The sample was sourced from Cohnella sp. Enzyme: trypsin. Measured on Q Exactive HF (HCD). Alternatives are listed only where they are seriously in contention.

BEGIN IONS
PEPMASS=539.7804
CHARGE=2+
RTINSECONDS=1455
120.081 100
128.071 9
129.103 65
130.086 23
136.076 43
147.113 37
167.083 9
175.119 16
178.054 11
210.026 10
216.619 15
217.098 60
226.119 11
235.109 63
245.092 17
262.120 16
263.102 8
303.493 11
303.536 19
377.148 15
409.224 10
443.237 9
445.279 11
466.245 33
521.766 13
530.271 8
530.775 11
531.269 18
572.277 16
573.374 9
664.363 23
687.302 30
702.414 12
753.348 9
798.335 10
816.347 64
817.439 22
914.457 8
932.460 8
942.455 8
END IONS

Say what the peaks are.
immonium F = 120.081 | y1-H2O = 129.103 | y1-NH3 = 130.086 | y1 = 147.113 | b2-NH3 = 245.092 | b2 = 262.120 | b3 = 377.148 | y7^2 = 409.224 | y4 = 445.279 | y8^2 = 466.245 | p-H2O^2 = 530.775 | p-NH3^2 = 531.269 | y5 = 573.374 | y6 = 702.414 | y7 = 817.439 | y8-NH3 = 914.457 | b8 = 932.460

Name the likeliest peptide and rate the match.
FNDEKGQLK [99%]

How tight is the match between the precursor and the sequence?
The mass error is +0.7 ppm, as the calculated m/z is 539.7800.

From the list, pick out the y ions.
y1, y4, y5, y6, y7 and y8.

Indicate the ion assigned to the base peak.
m/z 120.081 represents immonium F, namely the immonium ion of phenylalanine.

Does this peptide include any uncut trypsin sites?
Missed cleavage count: 1; located after K5.